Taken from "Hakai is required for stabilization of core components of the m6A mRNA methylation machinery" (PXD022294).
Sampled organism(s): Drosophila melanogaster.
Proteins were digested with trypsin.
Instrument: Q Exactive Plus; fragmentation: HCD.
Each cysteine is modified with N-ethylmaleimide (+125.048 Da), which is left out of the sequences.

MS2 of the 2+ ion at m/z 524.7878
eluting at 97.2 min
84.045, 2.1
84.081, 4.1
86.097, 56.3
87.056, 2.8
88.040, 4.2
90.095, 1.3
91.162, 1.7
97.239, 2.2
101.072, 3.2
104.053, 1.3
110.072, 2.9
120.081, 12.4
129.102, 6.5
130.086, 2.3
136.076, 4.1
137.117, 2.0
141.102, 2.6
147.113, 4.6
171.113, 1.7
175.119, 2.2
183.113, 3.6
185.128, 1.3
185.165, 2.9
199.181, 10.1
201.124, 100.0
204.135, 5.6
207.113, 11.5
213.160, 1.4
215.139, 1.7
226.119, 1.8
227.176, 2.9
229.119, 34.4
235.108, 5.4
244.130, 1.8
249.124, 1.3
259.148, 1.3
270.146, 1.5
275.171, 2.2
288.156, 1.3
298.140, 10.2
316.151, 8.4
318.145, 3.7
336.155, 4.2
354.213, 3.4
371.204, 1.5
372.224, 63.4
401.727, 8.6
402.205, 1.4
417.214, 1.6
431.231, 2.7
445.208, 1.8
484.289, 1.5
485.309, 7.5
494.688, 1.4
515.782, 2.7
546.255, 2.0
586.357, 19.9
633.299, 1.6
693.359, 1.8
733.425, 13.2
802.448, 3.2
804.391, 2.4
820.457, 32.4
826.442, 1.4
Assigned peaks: 147.113: y(1) +K, 204.135: y(2) +G, 275.171: y(3) +A, 372.224: y(4) +P, 485.309: y(5) +I, 586.357: y(6) +T, 733.425: y(7) +F, 820.457: y(8) +S, 229.119: b(2) +DL, 316.151: b(3) +S, 129.102: y(1)-H2O, 130.086: y(1)-NH3, 354.213: y(4)-H2O, 802.448: y(8)-H2O, 401.727: y(8)-H2O(2+), 298.140: b(3)-H2O, 445.208: b(4)-H2O, 546.255: b(5)-H2O, 88.040: a(1), 201.124: a(2), 288.156: a(3), 515.782: precursor-H2O(2+), 207.113: internal SF-CO, 215.139: internal TI, 226.119: internal PAG, 235.108: internal SF, 249.124: internal FT, 318.145: internal SFT-H2O, 336.155: internal SFT, 84.081: K-NH3 immonium, 86.097: L/I immonium, 120.081: F immonium
Best candidate: DLSFTIPAGK [99%]
Elemental formula: C48H77N11O15
Calculated mass: 1047.5601 Da
Mass error: +0.9 ppm
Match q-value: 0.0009
Measured neutral mass: 1047.561 Da
Order not fixed by the main ion series: D1-L2